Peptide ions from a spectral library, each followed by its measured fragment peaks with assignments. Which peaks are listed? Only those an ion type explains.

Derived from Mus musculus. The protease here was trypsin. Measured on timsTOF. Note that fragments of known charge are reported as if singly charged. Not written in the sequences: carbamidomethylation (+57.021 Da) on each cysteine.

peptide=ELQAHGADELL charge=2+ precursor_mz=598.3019
mz:84.045 ab:47 Imm-E-H2O
mz:86.097 ab:999 Imm-L/I
mz:88.040 ab:11 Imm-D
mz:101.071 ab:44 Imm-Q
mz:102.055 ab:56 a(1)
mz:110.072 ab:66 Imm-H
mz:132.102 ab:124 y(1)
mz:215.139 ab:54 a(2)
mz:225.123 ab:10 b(2)-H2O
mz:227.175 ab:58 y(2)-H2O
mz:243.134 ab:11 b(2)
mz:245.077 ab:13 DE internal
mz:245.186 ab:30 y(2)
mz:353.182 ab:11 b(3)-H2O
mz:579.287 ab:15 b(5)
mz:707.350 ab:14 b(7)
mz:804.363 ab:47 b(8)-H2O
mz:822.370 ab:49 b(8)
mz:923.425 ab:14 a(9)
mz:933.404 ab:51 b(9)-H2O
mz:951.414 ab:132 b(9)
mz:1064.506 ab:20 b(10)
Est. probability: 0.99